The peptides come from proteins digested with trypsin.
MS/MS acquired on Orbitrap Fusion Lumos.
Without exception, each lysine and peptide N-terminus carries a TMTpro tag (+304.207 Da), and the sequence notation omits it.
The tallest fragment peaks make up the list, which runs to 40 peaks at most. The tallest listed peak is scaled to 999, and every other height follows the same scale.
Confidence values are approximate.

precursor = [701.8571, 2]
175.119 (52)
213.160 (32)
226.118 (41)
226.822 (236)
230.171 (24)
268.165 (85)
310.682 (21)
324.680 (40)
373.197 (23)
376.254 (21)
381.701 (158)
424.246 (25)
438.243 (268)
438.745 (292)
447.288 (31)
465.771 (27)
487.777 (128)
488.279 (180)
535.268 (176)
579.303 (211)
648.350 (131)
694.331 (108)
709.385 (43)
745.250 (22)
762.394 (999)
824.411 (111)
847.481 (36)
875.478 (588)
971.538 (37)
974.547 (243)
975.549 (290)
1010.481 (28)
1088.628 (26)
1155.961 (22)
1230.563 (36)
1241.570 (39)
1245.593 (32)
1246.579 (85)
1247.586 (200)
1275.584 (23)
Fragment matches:
175.119 → y1+ +R
579.303 → y4+ +WFA
694.331 → y5+ +D
376.254 → b1+ +A
447.288 → b2+ +A
709.385 → b4+ +FD
824.411 → b5+ +D
1010.481 → b6+ +W
Putative IDs:
1) AAFDDWFAR (prob. 0.90)
PTMs: only the fixed ones
Error: -0.4 ppm
Precursor neutral mass: 1401.700 Da
Order not fixed by the main ion series: F3-D4, F7-A8